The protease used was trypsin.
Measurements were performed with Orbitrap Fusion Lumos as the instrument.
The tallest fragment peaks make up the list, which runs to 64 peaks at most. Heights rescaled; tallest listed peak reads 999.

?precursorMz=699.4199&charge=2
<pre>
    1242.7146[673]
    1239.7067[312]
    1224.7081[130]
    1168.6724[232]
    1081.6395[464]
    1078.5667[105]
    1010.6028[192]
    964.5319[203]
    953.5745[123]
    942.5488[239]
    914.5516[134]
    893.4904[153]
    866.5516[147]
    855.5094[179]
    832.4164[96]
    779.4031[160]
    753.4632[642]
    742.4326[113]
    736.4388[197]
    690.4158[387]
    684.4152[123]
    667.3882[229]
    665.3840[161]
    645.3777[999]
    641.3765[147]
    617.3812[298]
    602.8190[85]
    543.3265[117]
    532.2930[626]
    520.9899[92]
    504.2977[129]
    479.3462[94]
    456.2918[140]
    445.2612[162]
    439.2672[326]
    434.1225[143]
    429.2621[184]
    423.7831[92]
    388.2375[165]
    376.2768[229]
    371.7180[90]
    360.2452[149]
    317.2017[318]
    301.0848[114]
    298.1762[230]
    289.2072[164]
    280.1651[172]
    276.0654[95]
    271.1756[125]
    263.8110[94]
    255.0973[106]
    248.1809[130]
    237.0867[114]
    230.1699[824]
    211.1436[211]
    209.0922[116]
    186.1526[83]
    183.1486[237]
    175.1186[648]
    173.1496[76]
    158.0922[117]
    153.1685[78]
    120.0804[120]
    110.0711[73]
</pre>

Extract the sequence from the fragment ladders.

Precursor (2+) at m/z 699.4199: neutral mass 1396.825 Da.

With water plus a proton (19.018) as the starting point, the y ladder from the C-terminus reads:
y1 175.1186: +156.1008 = R
y 456.2918: +281.1732 = an unassigned stretch
y 543.3265: +87.0347 = S
y 753.4632: +210.1367 = a gap that fits L/I + P (order open)
y 866.5516: +113.0884 = L/I
y 953.5745: +87.0229 = S
y 1010.6028: +57.0283 = G
y 1081.6395: +71.0367 = A
What is left from the last y ion to MH+: 316.19 = S with the terminal +229.16

b ladder as read from the N-terminus, with a proton (1.007) as the base:
b1 317.2017: +316.1944 = S with the terminal +229.16
b2 388.2375: +71.0358 = A
b3 445.2612: +57.0237 = G
b4 532.2930: +87.0318 = S
b5 645.3777: +113.0847 = L/I
b6 742.4326: +97.0549 = P
b7 855.5094: +113.0768 = L/I
b8 942.5488: +87.0394 = S

Result: (tmt)-SAGSLPLS[gap 281.1732]R, incomplete where a mass is shown. I and L are not distinguished.

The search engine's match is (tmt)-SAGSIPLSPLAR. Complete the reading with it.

- PLA: calculated 281.174, observed 281.1732
Calculated mass 1396.824 Da; observed 1396.825 Da.

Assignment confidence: very high, 99%
Identified fragments:
- 645.3777: b5
- 230.1699: tag ion
- 175.1186: y1
- 753.4632: y7
- 532.2930: b4
- 1081.6395: y11
- 690.4158: precursor-H2O^2
- 439.2672: y4-NH3
- 317.2017: b1
- 617.3812: a5
- 942.5488: b8
- 183.1486: internal-IP-CO
- 298.1762: internal-SIP
- 211.1436: internal-IP
- 736.4388: y7-NH3
- 1010.6028: y10
- 855.5094: b7
- 280.1651: internal-SIP-H2O
- 388.2375: b2
- 289.2072: a1
- 445.2612: b3
- 360.2452: a2
- 866.5516: y8
- 456.2918: y4
- 914.5516: a8
- 504.2977: a4
- 953.5745: y9
- 543.3265: y5
- 158.0922: y1-NH3
- 742.4326: b6